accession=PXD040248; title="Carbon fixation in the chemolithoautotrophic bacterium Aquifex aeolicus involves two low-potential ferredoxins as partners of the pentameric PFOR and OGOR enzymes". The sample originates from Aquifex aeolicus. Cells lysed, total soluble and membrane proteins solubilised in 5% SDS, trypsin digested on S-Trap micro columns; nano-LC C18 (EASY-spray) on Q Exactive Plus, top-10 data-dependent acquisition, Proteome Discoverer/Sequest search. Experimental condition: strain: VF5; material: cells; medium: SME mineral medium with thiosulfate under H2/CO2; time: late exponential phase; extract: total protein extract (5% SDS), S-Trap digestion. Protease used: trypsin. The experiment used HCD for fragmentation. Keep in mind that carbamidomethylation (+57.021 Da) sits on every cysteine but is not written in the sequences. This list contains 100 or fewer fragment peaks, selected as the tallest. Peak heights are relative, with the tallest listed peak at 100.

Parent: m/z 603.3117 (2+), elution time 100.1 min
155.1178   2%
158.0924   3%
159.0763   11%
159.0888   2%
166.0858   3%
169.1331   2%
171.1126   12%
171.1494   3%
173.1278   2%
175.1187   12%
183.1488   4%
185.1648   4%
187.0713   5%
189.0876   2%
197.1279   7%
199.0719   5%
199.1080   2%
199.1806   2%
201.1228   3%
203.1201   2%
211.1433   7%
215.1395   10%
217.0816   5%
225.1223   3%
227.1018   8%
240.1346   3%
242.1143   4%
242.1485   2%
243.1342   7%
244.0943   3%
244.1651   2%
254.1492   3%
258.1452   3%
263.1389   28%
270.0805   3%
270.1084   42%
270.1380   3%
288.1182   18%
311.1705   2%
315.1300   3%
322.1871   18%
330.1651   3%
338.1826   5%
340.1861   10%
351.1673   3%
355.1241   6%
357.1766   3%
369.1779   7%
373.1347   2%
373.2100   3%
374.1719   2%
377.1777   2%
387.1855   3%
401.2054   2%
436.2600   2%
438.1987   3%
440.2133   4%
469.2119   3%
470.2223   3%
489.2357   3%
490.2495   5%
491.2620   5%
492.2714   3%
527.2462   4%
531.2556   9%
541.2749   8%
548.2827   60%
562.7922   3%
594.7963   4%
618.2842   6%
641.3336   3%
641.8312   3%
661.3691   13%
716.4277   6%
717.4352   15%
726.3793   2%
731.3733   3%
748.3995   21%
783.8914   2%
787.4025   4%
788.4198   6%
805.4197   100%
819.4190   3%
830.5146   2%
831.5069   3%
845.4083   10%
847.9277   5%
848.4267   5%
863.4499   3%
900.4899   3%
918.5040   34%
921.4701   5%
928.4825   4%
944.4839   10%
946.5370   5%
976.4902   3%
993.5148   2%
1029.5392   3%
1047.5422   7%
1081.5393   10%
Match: ASELGSIPEFR (confidence 99%)
Calculated monoisotopic mass: 1204.6088 Da
Explained intensity: 64%
Cleavages seen: 8 of 10
Species: Aquifex aeolicus
Observed mass: 1204.609 Da
Annotation: {"y1-NH3": 158.0924, "b2": 159.0763, "internal LG": 171.1126, "internal SI-CO": 173.1278, "y1": 175.1187, "internal IP-CO": 183.1488, "internal SE-CO": 189.0876, "internal SE-H2O": 199.0719, "internal PE-CO": 199.1080, "internal SI": 201.1228, "internal IP": 211.1433, "internal EL-CO": 215.1395, "internal SE": 217.0816, "internal EL-H2O": 225.1223, "internal PE": 227.1018, "internal LGS-H2O": 240.1346, "internal EL": 243.1342, "internal LGS": 258.1452, "b3-H2O": 270.1084, "b3": 288.1182, "y2": 322.1871, "internal SEL": 330.1651, "internal IPE": 340.1861, "a4": 373.2100, "internal PEF": 374.1719, "internal SELG": 387.1855, "b4": 401.2054, "b5-H2O": 440.2133, "b6-H2O": 527.2462, "y4-NH3": 531.2556, "y4": 548.2827, "precursor-NH3^2": 594.7963, "y5": 661.3691, "y6-NH3": 731.3733, "y6": 748.3995, "y7-H2O": 787.4025, "y7": 805.4197, "y8-H2O": 900.4899, "y8": 918.5040, "y9-H2O": 1029.5392, "y9": 1047.5422}